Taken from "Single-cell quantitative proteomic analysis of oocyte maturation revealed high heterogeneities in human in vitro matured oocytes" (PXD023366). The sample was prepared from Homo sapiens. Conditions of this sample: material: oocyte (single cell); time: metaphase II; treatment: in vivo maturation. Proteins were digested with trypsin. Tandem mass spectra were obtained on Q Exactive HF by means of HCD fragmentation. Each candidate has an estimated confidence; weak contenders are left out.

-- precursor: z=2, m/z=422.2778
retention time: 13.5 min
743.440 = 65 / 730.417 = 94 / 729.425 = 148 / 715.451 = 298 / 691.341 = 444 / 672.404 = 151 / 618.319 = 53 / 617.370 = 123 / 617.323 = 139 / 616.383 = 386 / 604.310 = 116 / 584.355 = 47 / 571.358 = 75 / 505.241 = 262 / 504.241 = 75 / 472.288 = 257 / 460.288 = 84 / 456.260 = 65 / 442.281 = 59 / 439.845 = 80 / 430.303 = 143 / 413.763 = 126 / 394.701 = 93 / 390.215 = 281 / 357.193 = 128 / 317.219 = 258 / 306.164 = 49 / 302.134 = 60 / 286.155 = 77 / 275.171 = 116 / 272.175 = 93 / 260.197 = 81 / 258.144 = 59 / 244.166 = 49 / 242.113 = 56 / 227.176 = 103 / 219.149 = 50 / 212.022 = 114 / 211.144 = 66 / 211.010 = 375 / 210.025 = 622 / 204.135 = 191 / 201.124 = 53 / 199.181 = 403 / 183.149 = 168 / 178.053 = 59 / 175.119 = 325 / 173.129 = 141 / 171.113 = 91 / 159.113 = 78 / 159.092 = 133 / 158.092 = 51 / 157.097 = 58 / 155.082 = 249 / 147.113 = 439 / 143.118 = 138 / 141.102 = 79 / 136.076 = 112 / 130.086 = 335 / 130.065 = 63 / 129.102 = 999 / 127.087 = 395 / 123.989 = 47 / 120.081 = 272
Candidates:
* KVWIGIK, probability 99%
Mods: none
Calculated monoisotopic mass: 842.5378 Da
Cleavages seen: 6 of 6
Source protein: Vesicle-fusing ATPase (NSF, P46459)
Measured neutral mass: 842.541 Da
Matched peaks: 129.102: y1-H2O+, 130.086: y1-NH3+, 147.113: y1+, 159.092: imm. W, 211.144: b2-NH3+, 260.197: y2+, 317.219: y3+, 357.193: int(WIG), 413.763: precursor-NH3++, 430.303: y4+, 456.260: int(VWIG), 584.355: b5+, 616.383: y5+, 715.451: y6+